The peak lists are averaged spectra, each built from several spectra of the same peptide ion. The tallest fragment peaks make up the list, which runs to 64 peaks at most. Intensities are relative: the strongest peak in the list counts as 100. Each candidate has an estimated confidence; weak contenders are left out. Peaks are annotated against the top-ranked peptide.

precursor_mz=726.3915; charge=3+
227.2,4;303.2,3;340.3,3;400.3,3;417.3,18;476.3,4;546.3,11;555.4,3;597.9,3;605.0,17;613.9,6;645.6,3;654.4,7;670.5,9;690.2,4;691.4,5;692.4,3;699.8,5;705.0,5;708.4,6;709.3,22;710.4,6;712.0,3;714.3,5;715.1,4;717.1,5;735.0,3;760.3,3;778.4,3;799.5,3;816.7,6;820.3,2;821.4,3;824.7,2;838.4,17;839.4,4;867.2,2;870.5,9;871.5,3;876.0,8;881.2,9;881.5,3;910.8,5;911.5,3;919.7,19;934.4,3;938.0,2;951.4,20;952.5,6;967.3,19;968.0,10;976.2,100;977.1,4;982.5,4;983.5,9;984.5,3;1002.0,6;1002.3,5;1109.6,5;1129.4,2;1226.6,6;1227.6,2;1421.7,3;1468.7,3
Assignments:
976.2,y17^2+
709.3,y5
951.4,y7
919.7,y16^2+
967.3,y17-H2O^2+ or y17-NH3^2+
417.3,y3
605.0,b12-H2O^2+
838.4,y6
546.3,y4
881.2,b16^2+
983.5,b9
670.5,b13^2+
870.5,b8
876.0,y15^2+
654.4,y11^2+
613.9,b12^2+
952.5,y7 M+1
1226.6,b12
710.4,y5 M+1
1002.0,b18^2+
691.4,y5-H2O
1109.6,b11-H2O
227.2,b2
839.4,y6 M+1
476.3,y7^2+
799.5,b7
871.5,b8 M+1
1468.7,b14
597.9,y10^2+
735.0,b14^2+
984.5,b9 M+1
340.3,b3
555.4,b11-H2O^2+
934.4,y7-NH3
821.4,y6-NH3
303.2,y2
1227.6,b12 M+1
938.0,b17^2+
820.3,y6-H2O
Rank 1: LIISPQFALGSVLEYENQR [0.99]
Intensity explained: 79% | Bonds covered: 13 of 18 | Protein match: Sulfite reductase [NADPH] subunit beta (sir1, Q1K9C2) | Residues whose order the peaks leave open: P5-F7, G10-V12

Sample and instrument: The sample under study is from Schizosaccharomyces pombe. Which fragmentation method? CID. Fragment m/z values are accurate only to about 0.5.